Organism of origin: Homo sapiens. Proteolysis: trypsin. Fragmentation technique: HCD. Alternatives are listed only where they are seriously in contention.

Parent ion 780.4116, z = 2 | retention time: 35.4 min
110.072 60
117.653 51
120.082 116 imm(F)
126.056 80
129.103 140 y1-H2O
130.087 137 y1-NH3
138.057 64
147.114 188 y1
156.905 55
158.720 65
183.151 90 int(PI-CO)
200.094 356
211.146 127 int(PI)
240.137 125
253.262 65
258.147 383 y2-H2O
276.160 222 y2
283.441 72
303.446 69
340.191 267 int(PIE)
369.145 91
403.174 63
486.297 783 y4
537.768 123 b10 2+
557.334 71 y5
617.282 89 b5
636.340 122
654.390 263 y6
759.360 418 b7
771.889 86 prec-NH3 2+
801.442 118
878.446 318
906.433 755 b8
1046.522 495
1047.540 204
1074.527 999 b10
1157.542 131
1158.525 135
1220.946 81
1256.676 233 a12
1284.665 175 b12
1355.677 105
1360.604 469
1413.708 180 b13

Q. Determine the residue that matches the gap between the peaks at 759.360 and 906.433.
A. The match is phenylalanine (F): gap 147.073, residue mass 147.068.

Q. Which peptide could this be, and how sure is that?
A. C[Carbamidomethyl]RVNSAAFPAPIEK
Match confidence: 99%

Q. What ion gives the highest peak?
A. The peak at m/z 1074.527 is assigned to b10, which represents the first 10 residues (CRVNSAAFPA), charge 1+.